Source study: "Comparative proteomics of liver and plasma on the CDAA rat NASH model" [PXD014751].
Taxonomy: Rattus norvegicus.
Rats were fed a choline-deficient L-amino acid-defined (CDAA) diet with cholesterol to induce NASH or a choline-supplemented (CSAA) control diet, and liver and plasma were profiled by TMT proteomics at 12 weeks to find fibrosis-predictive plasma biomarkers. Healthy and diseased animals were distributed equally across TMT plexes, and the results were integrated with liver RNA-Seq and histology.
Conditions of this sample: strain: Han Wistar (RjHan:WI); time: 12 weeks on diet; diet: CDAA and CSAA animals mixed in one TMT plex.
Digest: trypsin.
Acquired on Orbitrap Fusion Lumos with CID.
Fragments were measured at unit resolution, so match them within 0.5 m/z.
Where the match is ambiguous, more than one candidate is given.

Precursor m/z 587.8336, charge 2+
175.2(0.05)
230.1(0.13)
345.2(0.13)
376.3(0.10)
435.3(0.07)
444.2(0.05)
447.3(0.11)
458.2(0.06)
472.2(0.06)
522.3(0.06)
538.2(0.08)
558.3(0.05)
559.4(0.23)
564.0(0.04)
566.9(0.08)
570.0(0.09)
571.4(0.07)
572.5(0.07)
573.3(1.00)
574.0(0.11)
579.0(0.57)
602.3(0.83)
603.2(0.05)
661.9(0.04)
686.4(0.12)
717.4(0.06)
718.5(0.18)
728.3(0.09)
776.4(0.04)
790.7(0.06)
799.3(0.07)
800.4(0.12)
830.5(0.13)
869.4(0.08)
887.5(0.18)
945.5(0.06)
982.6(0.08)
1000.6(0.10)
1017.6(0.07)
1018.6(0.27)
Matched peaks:
175.2 y1 +R
602.3 y5
717.4 y6 +D
830.5 y7 +I
345.2 b1 +(+229.16)-D
458.2 b2 +I
573.3 b3 +D
686.4 b4 +I
800.4 b5 +N
887.5 b6 +S
1000.6 b7 +I
472.2 y4-NH3
869.4 b6-H2O
982.6 b7-H2O
579.0 precursor-H2O 2+
603.2 y5 M+1
Best candidate: (+229.16)-DIDINSIR
Chance of being right: 85%
Alternatives: (+229.16)-DLDLNSLR (15%)
Modifications: a TMT 6/10/11-plex tag on the N-terminus
Precursor error: -2.5 ppm
Observed mass: 1173.653 Da